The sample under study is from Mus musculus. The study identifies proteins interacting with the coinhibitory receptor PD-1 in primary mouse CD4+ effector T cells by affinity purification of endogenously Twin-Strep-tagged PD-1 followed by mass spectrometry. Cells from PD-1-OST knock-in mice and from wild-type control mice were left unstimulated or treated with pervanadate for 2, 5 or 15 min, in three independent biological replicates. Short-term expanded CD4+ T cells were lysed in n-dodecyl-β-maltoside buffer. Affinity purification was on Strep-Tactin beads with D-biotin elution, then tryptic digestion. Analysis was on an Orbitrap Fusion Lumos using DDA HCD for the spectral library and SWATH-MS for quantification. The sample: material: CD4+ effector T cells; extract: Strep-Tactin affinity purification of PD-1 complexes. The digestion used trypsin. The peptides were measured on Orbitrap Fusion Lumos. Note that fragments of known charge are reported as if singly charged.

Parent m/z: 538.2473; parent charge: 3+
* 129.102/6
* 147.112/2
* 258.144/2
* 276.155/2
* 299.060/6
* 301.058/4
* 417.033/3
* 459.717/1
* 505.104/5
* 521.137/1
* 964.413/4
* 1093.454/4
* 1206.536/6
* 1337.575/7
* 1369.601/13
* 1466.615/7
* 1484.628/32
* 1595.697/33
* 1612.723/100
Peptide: KDYLEGC(cam)GREEEK (confident, 99%)
Elemental formula: C66H105N19O26S; Share of listed intensity explained: 77%; Protein match: Phostensin (Ppp1r18, Q8BQ30); Neutral mass: 1611.720 Da; Stretches of unproven order: G6-E11
Peak annotations: 1612.723 [prec], 1484.628 [y12], 1369.601 [y11], 1466.615 [b12], 1337.575 [b11], 1206.536 [y10], 129.102 [y1-H2O], 964.413 [y8], 1093.454 [y9], 276.155 [y2], 147.112 [y1], 258.144 [y2-H2O]